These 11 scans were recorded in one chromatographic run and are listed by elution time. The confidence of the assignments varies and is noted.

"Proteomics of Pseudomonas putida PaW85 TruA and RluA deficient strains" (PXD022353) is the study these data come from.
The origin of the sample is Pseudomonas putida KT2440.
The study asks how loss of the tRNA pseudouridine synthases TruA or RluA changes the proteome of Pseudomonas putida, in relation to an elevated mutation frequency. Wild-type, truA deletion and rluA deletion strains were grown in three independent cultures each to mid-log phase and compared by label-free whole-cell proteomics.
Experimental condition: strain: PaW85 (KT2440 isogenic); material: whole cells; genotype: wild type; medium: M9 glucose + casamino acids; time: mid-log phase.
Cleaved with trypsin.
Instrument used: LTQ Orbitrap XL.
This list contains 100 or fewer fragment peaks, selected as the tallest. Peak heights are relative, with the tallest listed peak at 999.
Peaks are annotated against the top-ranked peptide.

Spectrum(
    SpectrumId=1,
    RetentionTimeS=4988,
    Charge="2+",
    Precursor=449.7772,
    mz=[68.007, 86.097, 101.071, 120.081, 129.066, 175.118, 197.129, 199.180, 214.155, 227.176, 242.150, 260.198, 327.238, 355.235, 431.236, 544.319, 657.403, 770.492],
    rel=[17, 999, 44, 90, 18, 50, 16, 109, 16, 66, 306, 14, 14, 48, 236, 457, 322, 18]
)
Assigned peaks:
mz,ion
175.118,y1 +R
431.236,y4 +NAA
544.319,y5 +I
657.403,y6 +L
770.492,y7 +I
129.066,b2 +GA
242.150,b3 +I
355.235,b4 +L
101.071,a2
214.155,a3
327.238,a4
199.180,IL-CO internal
227.176,IL internal
86.097,L/I immonium
Potential peptides:
1. GAILINAAR (confidence 80%)
2. QLLLQGAR (confidence 20%)
The evidence is split between these peptides.

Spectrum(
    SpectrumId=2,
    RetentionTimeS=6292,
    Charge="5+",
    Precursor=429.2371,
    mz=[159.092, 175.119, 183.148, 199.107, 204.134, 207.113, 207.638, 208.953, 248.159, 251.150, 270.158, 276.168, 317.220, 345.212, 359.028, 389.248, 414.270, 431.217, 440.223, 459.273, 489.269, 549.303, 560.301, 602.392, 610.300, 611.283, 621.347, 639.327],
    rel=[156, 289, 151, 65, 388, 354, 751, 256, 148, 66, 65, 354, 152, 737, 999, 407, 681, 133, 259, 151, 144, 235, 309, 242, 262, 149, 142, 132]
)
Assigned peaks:
mz,ion
204.134,y2 +GK
317.220,y3 +L
414.270,y4 +P
207.638,y4++
276.168,y5++ +H
611.283,b5
Potential peptides:
1. DKETHLAPETLKDIHPLGK (confidence 90%)
Protein's organism: Pseudomonas putida | Residues the ladder does not order: D1-H5, L6-I14, G18-K19

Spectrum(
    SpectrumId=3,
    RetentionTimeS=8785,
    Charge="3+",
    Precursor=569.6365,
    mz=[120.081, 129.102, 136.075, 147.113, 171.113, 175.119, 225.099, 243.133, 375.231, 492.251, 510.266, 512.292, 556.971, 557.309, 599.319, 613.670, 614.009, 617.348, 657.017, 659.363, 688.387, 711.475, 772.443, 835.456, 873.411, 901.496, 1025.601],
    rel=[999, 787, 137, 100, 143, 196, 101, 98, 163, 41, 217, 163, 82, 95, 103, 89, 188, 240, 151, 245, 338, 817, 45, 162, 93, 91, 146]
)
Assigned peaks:
mz,ion
175.119,y1 +R
375.231,y3 +SL
512.292,y4 +H
659.363,y5 +F
772.443,y6 +L
901.496,y7 +E
599.319,y10++ +PAQ
225.099,b2 +HS
510.266,b5 +LTA
492.251,b5-H2O
120.081,F immonium
Potential peptides:
1. HSLTAPAQELFHSLR (confidence 99%)
Protein's organism: Pseudomonas putida | Residues the ladder does not order: H1-S2, L3-A5, P6-Q8, S13-L14
Probable co-eluting peptide: AALKEAC[Carbamidomethyl]EFALEVEK (3+), giving y1 147.113, y5 617.348, y6 688.387, y7 835.456, b8 873.411

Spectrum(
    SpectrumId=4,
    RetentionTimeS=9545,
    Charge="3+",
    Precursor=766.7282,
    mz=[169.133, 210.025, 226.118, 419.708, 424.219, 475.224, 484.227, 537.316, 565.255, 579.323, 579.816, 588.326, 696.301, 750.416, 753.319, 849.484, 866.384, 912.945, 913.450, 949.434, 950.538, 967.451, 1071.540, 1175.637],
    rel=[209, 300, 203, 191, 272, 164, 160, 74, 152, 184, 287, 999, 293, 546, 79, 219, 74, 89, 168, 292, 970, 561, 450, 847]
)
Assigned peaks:
mz,ion
424.219,y4
750.416,y7 +NVL
849.484,y8 +V
950.538,y9 +T
1175.637,y11 +PQ
588.326,y11++
1071.540,y20++
579.323,y11-H2O++
579.816,y11-NH3++
226.118,PQ internal
565.255,PVC[Carbamidomethyl]AH internal
696.301,PVC[Carbamidomethyl]AHM internal
Potential peptides:
1. GVPVC[Carbamidomethyl]AHMGLTPQTVNVLGGYK (confidence 90%)
Protein's organism: Pseudomonas putida | Residues the ladder does not order: G1-V2, P3-T11, P12-Q13, N16-L18, G19-K22

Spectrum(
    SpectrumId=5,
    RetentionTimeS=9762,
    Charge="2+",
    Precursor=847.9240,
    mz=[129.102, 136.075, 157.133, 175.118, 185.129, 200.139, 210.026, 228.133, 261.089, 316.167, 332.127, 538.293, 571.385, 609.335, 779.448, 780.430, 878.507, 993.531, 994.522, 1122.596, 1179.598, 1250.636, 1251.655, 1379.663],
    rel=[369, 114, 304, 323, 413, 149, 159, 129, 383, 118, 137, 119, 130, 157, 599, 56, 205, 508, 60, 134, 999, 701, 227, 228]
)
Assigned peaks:
mz,ion
175.118,y1 +R
538.293,y4 +TVY
609.335,y5 +A
779.448,y7 +GL
878.507,y8 +V
993.531,y9 +D
1122.596,y10 +E
1179.598,y11 +G
1250.636,y12 +A
1379.663,y13 +E
185.129,b2 +AL
316.167,b3 +M
157.133,a2
261.089,ME internal
332.127,MEA internal
136.075,Y immonium
Potential peptides:
1. ALMEAGEDVGLATVYR (confidence 99%)
Protein's organism: Pseudomonas putida | Residues the ladder does not order: A1-L2, G10-L11, T13-Y15

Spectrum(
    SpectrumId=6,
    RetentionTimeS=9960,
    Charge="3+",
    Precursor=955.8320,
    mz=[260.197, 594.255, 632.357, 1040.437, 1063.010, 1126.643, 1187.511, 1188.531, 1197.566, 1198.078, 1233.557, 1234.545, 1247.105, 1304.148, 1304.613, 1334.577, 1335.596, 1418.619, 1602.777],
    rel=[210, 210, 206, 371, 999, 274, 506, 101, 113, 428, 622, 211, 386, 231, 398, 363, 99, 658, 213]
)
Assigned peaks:
mz,ion
260.197,y2 +LK
1126.643,y12
632.357,y13++ +H
1602.777,b16
1063.010,b22++
1197.566,b25++ +PTA
1247.105,b26++ +V
Potential peptides:
1. GGSNTGLRDDAQLIGFHGDAAAPTAVLLK (confidence 60%)

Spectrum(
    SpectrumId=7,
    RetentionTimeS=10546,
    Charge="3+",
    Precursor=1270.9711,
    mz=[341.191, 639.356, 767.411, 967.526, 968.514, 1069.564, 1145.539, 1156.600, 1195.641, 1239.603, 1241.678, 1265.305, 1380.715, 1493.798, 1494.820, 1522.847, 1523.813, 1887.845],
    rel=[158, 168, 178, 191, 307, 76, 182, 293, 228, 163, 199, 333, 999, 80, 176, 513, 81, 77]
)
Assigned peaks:
mz,ion
341.191,y3 +HGK
639.356,y6 +AVQ
767.411,y7 +Q
967.526,y9 +TV
1195.641,y11 +DL
1380.715,y13 +GQ
1493.798,y14 +L
968.514,b8
1069.564,b9 +T
1156.600,b10 +S
1522.847,b14
1494.820,a14
1265.305,precursor-NH3+++
Potential peptides:
1. IRVDENLQTSLPGVYAGGDC[Carbamidomethyl]TALGQDLTVQAVQHGK (confidence 90%)
Protein's organism: Pseudomonas putida | Residues the ladder does not order: I1-Q8, L11-V14, Y15-A22, G24-Q25, D26-L27, T28-V29, A31-Q33, H34-K36

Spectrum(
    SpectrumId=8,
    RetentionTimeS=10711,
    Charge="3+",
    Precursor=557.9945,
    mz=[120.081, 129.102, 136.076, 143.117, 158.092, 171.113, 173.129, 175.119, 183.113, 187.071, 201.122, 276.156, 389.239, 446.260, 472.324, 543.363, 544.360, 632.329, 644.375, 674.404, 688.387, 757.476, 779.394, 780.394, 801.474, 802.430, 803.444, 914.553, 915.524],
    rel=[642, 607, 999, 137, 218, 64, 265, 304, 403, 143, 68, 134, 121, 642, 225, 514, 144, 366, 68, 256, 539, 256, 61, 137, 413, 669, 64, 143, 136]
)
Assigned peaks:
mz,ion
276.156,y2 +EK
389.239,y3 +I
446.260,y4 +G
688.387,y6 +EL
802.430,y7 +N
644.375,b6
129.102,y1-H2O
120.081,F immonium
Potential peptides:
1. FVKPATLINELGIEK (confidence 99%)
Protein's organism: Pseudomonas putida | Residues the ladder does not order: F1-T6, E10-L11, E14-K15

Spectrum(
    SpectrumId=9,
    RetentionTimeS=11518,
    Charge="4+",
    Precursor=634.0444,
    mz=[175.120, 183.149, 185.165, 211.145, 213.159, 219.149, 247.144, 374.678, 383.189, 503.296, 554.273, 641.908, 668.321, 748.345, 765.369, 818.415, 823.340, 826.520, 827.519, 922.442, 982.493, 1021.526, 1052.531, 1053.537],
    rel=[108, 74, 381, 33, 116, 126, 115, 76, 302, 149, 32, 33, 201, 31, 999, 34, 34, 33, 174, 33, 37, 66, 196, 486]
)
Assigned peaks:
mz,ion
175.120,y1 +R
554.273,y4 +TMF
668.321,y5 +N
765.369,y6 +P
383.189,y6++
823.340,b7
748.345,y6-NH3
374.678,y6-NH3++
183.149,LP-CO internal
211.145,LP internal
Potential peptides:
1. SKEDSFEMEGTVVDTLPNTMFR (confidence 60%)

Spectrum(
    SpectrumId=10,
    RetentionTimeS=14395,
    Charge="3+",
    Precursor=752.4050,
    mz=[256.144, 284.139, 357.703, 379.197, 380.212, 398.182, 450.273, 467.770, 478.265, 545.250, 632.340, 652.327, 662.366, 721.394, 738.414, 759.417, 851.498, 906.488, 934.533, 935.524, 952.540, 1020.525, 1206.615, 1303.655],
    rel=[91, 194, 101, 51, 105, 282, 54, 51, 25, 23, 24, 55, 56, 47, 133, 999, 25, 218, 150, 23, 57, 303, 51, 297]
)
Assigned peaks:
mz,ion
662.366,y6
759.417,y7 +P
380.212,y7++
906.488,y8 +F
1020.525,y9 +N
1206.615,y10 +W
1303.655,y11 +P
652.327,y11++
738.414,b8
851.498,b9 +I
952.540,b10 +T
379.197,b4-NH3
478.265,b5-NH3
721.394,b8-NH3
934.533,b10-H2O
935.524,b10-NH3
256.144,PW-CO internal
284.139,PW internal
398.182,PWN internal
545.250,PWNF internal
Potential peptides:
1. QPIGVTAAITPWNFPAAMITR (confidence 90%)
Protein's organism: Pseudomonas putida | Residues the ladder does not order: Q1-A8, A16-R21

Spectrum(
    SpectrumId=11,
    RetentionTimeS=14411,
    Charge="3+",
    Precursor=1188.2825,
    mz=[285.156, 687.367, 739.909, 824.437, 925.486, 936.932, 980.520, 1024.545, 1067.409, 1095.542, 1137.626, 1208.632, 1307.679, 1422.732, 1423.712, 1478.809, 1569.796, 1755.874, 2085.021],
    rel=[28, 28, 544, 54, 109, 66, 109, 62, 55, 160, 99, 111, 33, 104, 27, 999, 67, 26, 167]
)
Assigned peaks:
mz,ion
687.367,y6
824.437,y7 +H
925.486,y8 +T
1024.545,y9 +V
1137.626,y10 +L
1478.809,y13 +PMI
739.909,y13++
285.156,b3 +GIN
936.932,b17++
2085.021,b19 +LV
Potential peptides:
1. GINIESIMQKEAEEQDGLVPMILVTHGVVEQR (confidence 90%)
Protein's organism: Pseudomonas putida | Residues the ladder does not order: G1-N3, I4-G17, L18-V19, P20-I22, G27-R32